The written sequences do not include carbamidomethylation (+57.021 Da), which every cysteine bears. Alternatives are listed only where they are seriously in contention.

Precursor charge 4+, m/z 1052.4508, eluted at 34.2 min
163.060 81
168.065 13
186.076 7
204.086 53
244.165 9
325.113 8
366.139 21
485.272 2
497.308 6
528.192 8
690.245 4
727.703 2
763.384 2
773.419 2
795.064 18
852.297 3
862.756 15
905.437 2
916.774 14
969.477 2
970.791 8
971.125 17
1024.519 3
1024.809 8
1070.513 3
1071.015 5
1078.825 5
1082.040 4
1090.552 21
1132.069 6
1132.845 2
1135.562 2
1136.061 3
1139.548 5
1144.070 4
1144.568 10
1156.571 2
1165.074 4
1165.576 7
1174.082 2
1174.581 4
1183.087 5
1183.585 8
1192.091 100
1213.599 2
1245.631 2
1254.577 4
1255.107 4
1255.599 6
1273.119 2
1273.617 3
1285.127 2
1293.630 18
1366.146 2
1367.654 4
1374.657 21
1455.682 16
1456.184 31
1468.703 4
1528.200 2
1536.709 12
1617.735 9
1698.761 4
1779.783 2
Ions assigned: 244.165 = y2; 497.308 = y5; 773.419 = y7; 1024.519 = y9; 1139.548 = y10; 1254.577 = y11; 1367.654 = y12; 1468.703 = y13; 969.477 = y17^2; 485.272 = b5; 168.065 = HexNAc-2H2O oxonium; 186.076 = HexNAc-H2O oxonium; 204.086 = HexNAc oxonium; 366.139 = HexHexNAc oxonium; 528.192 = Hex2HexNAc oxonium; 795.064 = Y1^3; 862.756 = Y2^3; 916.774 = Y3^3; 970.791 = Y4^3; 1024.809 = Y5^3; 1090.552 = Y0^2; 1192.091 = Y1^2; 1293.630 = Y2^2; 1374.657 = Y3^2; 1455.682 = Y4^2; 1536.709 = Y5^2; 971.125 = Y4^3 iso1; 1456.184 = Y4^2 iso1
Likeliest peptide: GGKLEN(+2026.69)LTLDDNHFEGPVPK, probability 90%
Molecular formula: C172H276N28O92
Monoisotopic mass: 4205.7779 Da
Precursor mass error: -0.9 ppm
Share of listed intensity explained: 67%
Bonds covered: 10 of 19
Neutral mass: 4205.774 Da

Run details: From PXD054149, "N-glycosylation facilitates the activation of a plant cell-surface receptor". Sampled organism(s): Arabidopsis thaliana. The study investigates how N-glycosylation of the plant receptor kinase MIK2 promotes recognition of SCOOP peptides and co-receptor BAK1 binding. MIK2-HA was immunopurified from transgenic Arabidopsis seedlings and its N-glycosylation sites were mapped by LC-MS/MS; a single run is provided. Sample details: material: seedlings, MIK2-HA gel band; genotype: 35S::MIK2-HA overexpression; time: 2 weeks; medium: 1/2 MS plates; extract: anti-HA immunoprecipitation, in-gel trypsin digest. The enzyme used for digestion was trypsin. Instrument: Orbitrap Fusion Lumos (fragmentation by HCD).